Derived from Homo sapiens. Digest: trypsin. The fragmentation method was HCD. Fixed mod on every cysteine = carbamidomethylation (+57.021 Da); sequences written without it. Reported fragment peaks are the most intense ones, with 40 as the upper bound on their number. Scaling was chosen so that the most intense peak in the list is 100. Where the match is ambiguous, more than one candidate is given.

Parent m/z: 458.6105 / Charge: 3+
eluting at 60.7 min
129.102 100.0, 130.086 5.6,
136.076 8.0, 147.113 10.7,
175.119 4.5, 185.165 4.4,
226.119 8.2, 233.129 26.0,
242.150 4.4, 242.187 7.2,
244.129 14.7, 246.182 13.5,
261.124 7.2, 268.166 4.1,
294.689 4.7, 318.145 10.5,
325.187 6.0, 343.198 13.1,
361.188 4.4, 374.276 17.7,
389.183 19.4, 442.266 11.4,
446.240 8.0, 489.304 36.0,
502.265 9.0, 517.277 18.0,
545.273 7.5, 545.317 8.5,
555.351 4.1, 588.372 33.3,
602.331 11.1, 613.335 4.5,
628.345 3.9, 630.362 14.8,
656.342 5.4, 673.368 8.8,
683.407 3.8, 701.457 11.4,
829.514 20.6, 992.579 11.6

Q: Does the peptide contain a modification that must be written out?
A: Yes. On the peptide: carbamylation on the N-terminus.

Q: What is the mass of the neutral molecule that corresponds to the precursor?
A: The m/z less the proton mass (1.00728), all multiplied by 3, is 1372.810 Da.

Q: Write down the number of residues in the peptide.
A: The peptide is 12 residues long.

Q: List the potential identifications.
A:
* [+43.0058]-LKPYGALVDKVK | 99%

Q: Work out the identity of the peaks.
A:
- 147.113: y1
- 246.182: y2
- 374.276: y3
- 489.304: y4
- 588.372: y5
- 294.689: y5 2+
- 701.457: y6
- 829.514: y8
- 992.579: y9
- 602.331: b5
- 673.368: b6
- 130.086: y1-NH3
- 268.166: b2-NH3
- 656.342: b6-NH3
- 129.102: a1
- 233.129: int PY-CO
- 242.150: int GAL
- 244.129: int DK
- 261.124: int PY
- 318.145: int PYG
- 343.198: int VDK
- 389.183: int PYGA
- 442.266: int VDKV
- 446.240: int KPYG
- 502.265: int PYGAL
- 136.076: imm Y

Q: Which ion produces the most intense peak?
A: It is a1 at m/z 129.102: the first residue (L), charge 1+, minus CO.

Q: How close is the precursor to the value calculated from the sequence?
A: The calculated m/z equals 458.6099; accordingly, the error equals +1.3 ppm.

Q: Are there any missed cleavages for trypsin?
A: Missed cleavages: 1; C-terminal to K10.